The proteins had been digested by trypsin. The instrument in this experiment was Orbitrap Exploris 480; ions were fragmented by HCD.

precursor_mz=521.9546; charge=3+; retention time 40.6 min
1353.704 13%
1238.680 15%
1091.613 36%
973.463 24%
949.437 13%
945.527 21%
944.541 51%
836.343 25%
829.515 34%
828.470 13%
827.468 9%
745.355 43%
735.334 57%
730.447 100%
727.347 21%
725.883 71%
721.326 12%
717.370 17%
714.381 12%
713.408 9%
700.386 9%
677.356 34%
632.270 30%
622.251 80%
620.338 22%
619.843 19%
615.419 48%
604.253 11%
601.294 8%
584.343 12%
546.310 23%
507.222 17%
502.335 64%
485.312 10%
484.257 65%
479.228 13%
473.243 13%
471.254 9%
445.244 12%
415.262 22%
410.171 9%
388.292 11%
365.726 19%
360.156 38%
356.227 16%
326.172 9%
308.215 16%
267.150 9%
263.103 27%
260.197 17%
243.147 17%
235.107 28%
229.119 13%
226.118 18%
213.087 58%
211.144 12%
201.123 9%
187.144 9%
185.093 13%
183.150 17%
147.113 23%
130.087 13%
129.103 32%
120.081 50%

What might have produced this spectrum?
LPDFFDVDINKLK
ID confidence: 99%

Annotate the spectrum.
120.081 -> imm. F, 129.103 -> y1-18, 130.087 -> y1-17, 147.113 -> y1, 183.150 -> a2, 185.093 -> internal PD-28, 201.123 -> internal DI-28, 211.144 -> b2, 213.087 -> internal PD, 229.119 -> internal DI, 235.107 -> internal DF-28, 243.147 -> internal NK, 260.197 -> y2, 263.103 -> internal DF, 308.215 -> y5(2+), 326.172 -> b3, 356.227 -> internal INK, 360.156 -> internal PDF, 365.726 -> y6(2+), 388.292 -> y3, 410.171 -> internal DFF, 415.262 -> y7(2+), 445.244 -> a4, 471.254 -> internal DINK, 473.243 -> b4, 484.257 -> y12(3+), 485.312 -> y4-17, 502.335 -> y4, 507.222 -> internal PDFF, 546.310 -> y9(2+), 615.419 -> y5, 619.843 -> y10(2+), 622.251 -> internal PDFFD, 677.356 -> y11(2+), 717.370 -> y12-17(2+), 725.883 -> y12(2+), 730.447 -> y6, 735.334 -> b6, 829.515 -> y7, 944.541 -> y8, 949.437 -> b8, 1091.613 -> y9, 1238.680 -> y10, 1353.704 -> y11